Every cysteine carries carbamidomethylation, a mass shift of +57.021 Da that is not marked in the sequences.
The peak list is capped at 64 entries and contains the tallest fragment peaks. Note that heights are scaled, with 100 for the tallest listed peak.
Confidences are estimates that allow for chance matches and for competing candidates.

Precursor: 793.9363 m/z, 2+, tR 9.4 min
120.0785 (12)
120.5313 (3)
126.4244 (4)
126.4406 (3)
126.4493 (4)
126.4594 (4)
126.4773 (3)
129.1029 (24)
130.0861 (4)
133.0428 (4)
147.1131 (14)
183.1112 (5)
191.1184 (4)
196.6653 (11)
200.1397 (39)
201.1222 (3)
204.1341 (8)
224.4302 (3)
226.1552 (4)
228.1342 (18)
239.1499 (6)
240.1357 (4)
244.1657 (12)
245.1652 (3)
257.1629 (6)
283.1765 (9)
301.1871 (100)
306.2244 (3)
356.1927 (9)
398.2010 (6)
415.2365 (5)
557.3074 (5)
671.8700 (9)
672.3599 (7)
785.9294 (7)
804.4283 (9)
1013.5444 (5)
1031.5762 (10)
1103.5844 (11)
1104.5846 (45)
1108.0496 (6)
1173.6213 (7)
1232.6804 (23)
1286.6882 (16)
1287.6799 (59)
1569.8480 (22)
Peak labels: 147.11 y(1), 204.13 y(2), 301.19 y(3), 557.31 y(6), 1103.58 y(11), 228.13 b(2), 356.19 b(3), 1286.69 b(12), 129.10 y(1)-H2O, 130.09 y(1)-NH3, 283.18 y(3)-H2O, 398.20 y(4)-NH3, 1013.54 b(9)-NH3, 200.14 a(2), 257.16 internal QK, 120.08 immonium F
Best candidate: NIQKGKDFVAANPGK
Estimated confidence: very strong
Other contenders: none
Mods: none
Precursor error: +0.3 ppm
Share of listed intensity explained: 49%
Backbone bonds with an ion: 7 of 14
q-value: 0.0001
Precursor neutral mass: 1585.858 Da

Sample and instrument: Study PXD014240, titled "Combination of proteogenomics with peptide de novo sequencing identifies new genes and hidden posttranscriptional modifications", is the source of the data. Biological source: Sordaria macrospora. Experimental condition: strain: R19027 (wild type); genotype: wild type; genome: PRJNA391581; material: mycelium; time: 7 days; medium: BMM liquid medium; method: trypsin digestion, pH 8. enzyme=trypsin.